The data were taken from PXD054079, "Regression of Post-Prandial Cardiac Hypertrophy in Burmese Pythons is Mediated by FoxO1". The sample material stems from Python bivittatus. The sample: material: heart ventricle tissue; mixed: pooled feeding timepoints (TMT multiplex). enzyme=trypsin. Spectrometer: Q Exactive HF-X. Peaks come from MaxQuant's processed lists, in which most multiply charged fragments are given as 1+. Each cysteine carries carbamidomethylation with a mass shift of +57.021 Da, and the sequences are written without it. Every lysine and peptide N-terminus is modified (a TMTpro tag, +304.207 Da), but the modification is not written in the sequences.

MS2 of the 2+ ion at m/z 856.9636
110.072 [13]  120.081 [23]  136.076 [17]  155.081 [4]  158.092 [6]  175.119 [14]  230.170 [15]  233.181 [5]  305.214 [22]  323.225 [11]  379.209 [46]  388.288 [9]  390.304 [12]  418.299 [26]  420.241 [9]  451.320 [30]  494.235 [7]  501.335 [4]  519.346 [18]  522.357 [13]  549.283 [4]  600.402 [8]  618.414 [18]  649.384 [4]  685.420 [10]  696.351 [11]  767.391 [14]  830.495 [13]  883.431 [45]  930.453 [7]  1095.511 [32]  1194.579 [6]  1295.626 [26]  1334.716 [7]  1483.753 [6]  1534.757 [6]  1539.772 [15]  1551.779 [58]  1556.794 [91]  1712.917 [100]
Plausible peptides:
1. ITVPDLFEDFGR (99%)
Calculated monoisotopic mass: 1711.9106 Da
Taxon: Python bivittatus
Precursor neutral mass: 1711.913 Da
Residues whose order the peaks leave open: P4-D5, L6-E8, F10-G11
Annotated peaks:
  175.119 y1
  379.209 y3
  494.235 y4
  883.431 y7
  1095.511 y9
  1194.579 y10
  1295.626 y11
  418.299 b1
  519.346 b2
  618.414 b3
  830.495 b5
  1334.716 b9
  158.092 y1-NH3
  501.335 b2-H2O
  600.402 b3-H2O
  390.304 a1
  1712.917 prec
  120.081 Imm-F
  305.214 intact tag